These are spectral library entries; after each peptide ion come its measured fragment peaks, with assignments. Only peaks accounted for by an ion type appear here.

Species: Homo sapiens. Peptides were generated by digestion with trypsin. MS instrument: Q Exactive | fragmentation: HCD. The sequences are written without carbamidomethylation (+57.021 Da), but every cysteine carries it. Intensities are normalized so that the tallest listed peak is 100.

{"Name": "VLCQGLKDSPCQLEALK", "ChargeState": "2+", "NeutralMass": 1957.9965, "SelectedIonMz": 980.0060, "ms2": {"129.102": [36, "y1-H2O"], "130.086": [15, "y1-NH3"], "133.043": [37, "imm C(cam)"], "147.113": [40, "y1"], "185.165": [33, "a2"], "213.160": [23, "b2"], "260.197": [37, "y2"], "289.096": [40, "internal CQ"], "331.234": [55, "y3"], "346.118": [20, "internal CQG"], "373.190": [40, "b3"], "386.149": [10, "internal PCQ"], "459.202": [19, "internal LCQG"], "460.275": [38, "y4"], "501.248": [12, "b4"], "558.269": [27, "b5"], "573.360": [21, "y5"], "628.275": [13, "internal PCQLE"], "643.358": [14, "a6"], "671.354": [24, "b6"], "693.827": [32, "b12++"], "699.317": [10, "internal PCQLEA"], "729.884": [11, "y13++"], "750.369": [21, "b13++"], "784.911": [10, "y14-H2O++"], "785.401": [17, "y14-NH3++"], "793.916": [14, "y14++"], "814.890": [25, "b14++"], "850.408": [19, "b15++"], "865.417": [14, "y15-NH3++"], "873.927": [100, "y15++"], "914.474": [43, "b8"], "930.471": [30, "y16++"], "958.507": [60, "y8"], "971.000": [18, "precursor-H2O++"], "971.496": [39, "precursor-NH3++"], "1001.507": [38, "b9"], "1045.532": [73, "y9"], "1142.548": [14, "y10-H2O"], "1160.559": [96, "y10"], "1258.585": [13, "b11"], "1288.656": [79, "y11"], "1386.650": [21, "b12"], "1401.739": [23, "y12"], "1458.760": [61, "y13"], "1499.728": [12, "b13"], "1569.791": [15, "y14-NH3"], "1586.819": [13, "y14"], "1628.774": [19, "b14"], "1699.817": [13, "b15"], "1746.852": [11, "y15"]}}
Est. probability: 0.99

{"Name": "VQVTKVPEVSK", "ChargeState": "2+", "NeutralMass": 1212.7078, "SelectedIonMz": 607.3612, "ms2": {"129.102": [36, "y1-H2O"], "130.086": [9, "y1-NH3"], "147.113": [17, "y1"], "200.139": [10, "a2"], "201.123": [4, "internal VT"], "211.108": [22, "b2-NH3"], "216.134": [5, "y2-H2O"], "227.102": [6, "internal PE"], "228.134": [100, "b2"], "230.150": [7, "internal TK"], "234.145": [28, "y2"], "326.170": [9, "internal VPE"], "327.202": [15, "b3"], "329.217": [5, "internal VTK"], "333.213": [12, "y3"], "393.739": [4, "y7++"], "428.250": [6, "b4"], "428.286": [7, "internal VTKV"], "444.263": [5, "y8++"], "493.797": [16, "y9++"], "539.317": [4, "b5-NH3"], "541.297": [6, "y5-H2O"], "548.821": [15, "y10-H2O++"], "549.315": [23, "y10-NH3++"], "556.344": [3, "b5"], "557.826": [16, "y10++"], "559.308": [89, "y5"], "598.354": [5, "precursor-H2O++"], "637.404": [4, "b6-H2O"], "655.414": [16, "b6"], "658.375": [27, "y6"], "786.471": [21, "y7"], "881.508": [6, "b8"], "887.518": [55, "y8"], "968.581": [4, "y9-H2O"], "980.581": [5, "b9"], "986.586": [62, "y9"]}}
Est. probability: 0.99

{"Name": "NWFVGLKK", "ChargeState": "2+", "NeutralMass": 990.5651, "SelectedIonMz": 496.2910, "ms2": {"120.081": [24, "imm F"], "129.102": [63, "y1-H2O"], "130.086": [11, "y1-NH3"], "147.113": [16, "y1"], "159.092": [35, "imm W"], "219.149": [8, "internal FV-CO"], "242.186": [6, "internal LK"], "247.144": [7, "internal FV"], "257.197": [6, "y2-H2O"], "273.134": [91, "a2"], "275.208": [23, "y2"], "283.119": [7, "b2-H2O"], "284.103": [13, "b2-NH3"], "299.207": [4, "internal GLK"], "301.129": [25, "b2"], "304.165": [20, "internal FVG"], "306.160": [5, "internal WF-CO"], "334.154": [3, "internal WF"], "388.291": [4, "y3"], "398.276": [2, "internal VGLK"], "417.249": [7, "internal FVGL"], "430.755": [5, "y7-NH3++"], "431.171": [4, "b3-NH3"], "439.267": [6, "y7++"], "445.313": [27, "y4"], "448.197": [16, "b3"], "487.777": [5, "precursor-NH3++"], "544.381": [39, "y5"], "691.449": [100, "y6"], "877.528": [11, "y7"]}}
Est. probability: 0.99

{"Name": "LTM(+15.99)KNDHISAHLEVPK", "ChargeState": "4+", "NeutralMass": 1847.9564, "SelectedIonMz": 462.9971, "ms2": {"104.053": [7, "imm M"], "110.071": [71, "imm H"], "129.102": [100, "y1-H2O"], "130.086": [19, "y1-NH3"], "147.113": [29, "y1"], "187.144": [25, "a2"], "215.139": [17, "b2"], "226.155": [20, "y2-H2O"], "244.165": [92, "y2"], "296.134": [7, "internal SAH"], "343.233": [12, "y3"], "361.712": [10, "y6++"], "440.747": [8, "y8++"], "472.275": [8, "y4"], "502.916": [9, "b13+++"], "585.359": [11, "y5"], "632.808": [12, "b11++"], "680.351": [8, "y12++"], "880.489": [16, "y8"]}}
Est. probability: 0.99

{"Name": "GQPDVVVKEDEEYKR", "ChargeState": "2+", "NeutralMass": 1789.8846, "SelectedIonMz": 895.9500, "ms2": {"169.061": [8, "b2-NH3"], "175.119": [12, "y1"], "186.087": [21, "b2"], "199.144": [1, "internal VV"], "213.087": [11, "internal PD"], "312.155": [25, "internal PDV"], "398.167": [2, "b4"], "411.223": [17, "internal PDVV"], "466.277": [4, "y3"], "469.240": [2, "a5"], "480.208": [1, "b5-NH3"], "497.235": [10, "b5"], "510.292": [6, "internal PDVVV"], "595.319": [4, "y4"], "596.302": [8, "b6"], "598.301": [2, "y9++"], "638.387": [1, "internal PDVVVK"], "647.833": [4, "y10++"], "695.373": [4, "b7"], "697.368": [16, "y11++"], "724.360": [12, "y5"], "754.883": [2, "y12++"], "794.403": [4, "y13-H2O++"], "803.408": [100, "y13++"], "839.387": [9, "y6"], "886.940": [4, "precursor-H2O++"], "887.436": [5, "precursor-NH3++"], "952.506": [1, "b9"], "968.429": [22, "y7"], "1067.538": [2, "b10"], "1096.525": [42, "y8"], "1178.570": [2, "b11-H2O"], "1195.593": [47, "y9"], "1294.662": [36, "y10"], "1393.732": [6, "y11"], "1508.761": [4, "y12"], "1605.810": [27, "y13"], "1616.772": [2, "b14"]}}
Est. probability: 0.99